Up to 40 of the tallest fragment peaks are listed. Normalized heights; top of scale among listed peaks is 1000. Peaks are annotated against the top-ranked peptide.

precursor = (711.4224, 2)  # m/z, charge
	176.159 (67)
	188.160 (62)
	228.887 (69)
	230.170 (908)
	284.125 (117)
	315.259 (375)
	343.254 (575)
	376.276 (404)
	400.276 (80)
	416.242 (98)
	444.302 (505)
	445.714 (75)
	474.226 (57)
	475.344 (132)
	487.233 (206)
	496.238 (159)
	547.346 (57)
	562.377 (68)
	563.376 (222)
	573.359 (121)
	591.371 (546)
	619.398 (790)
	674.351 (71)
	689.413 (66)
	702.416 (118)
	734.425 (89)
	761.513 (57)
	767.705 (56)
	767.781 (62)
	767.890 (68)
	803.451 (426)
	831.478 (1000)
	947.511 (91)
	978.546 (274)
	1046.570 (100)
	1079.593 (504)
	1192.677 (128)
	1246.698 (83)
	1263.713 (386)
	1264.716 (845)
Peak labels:
y1 376.28
y2 475.34
y3 562.38
y4 619.40
y5 734.43
y6 831.48
y6++ 416.24
y7 978.55
y8 1079.59
b1 343.25
b2 444.30
b3 591.37
b5 803.45
b7 947.51
b8 1046.57
b3-H2O 573.36
a1 315.26
a3 563.38
parent-H2O++ 702.42
tag ion 230.17
Match: [TMT6plex]-ITFPDGSVK[TMT6plex] (99%)
Mods: a TMT 6/10/11-plex tag on the N-terminus and a TMT 6/10/11-plex tag on K9
Calculated mass: 1420.8332 Da
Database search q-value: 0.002
Organism: Lacticaseibacillus rhamnosus
Cleavage: one end was not made by the enzyme
Order taken from the database: none

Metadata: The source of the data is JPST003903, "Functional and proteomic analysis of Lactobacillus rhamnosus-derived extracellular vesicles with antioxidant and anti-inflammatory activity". Sample origin: Lacticaseibacillus rhamnosus. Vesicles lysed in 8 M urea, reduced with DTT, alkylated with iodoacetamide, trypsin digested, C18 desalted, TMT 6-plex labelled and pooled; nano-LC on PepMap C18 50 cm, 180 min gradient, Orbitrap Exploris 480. Protease for the digest: trypsin. Fragmentation = HCD.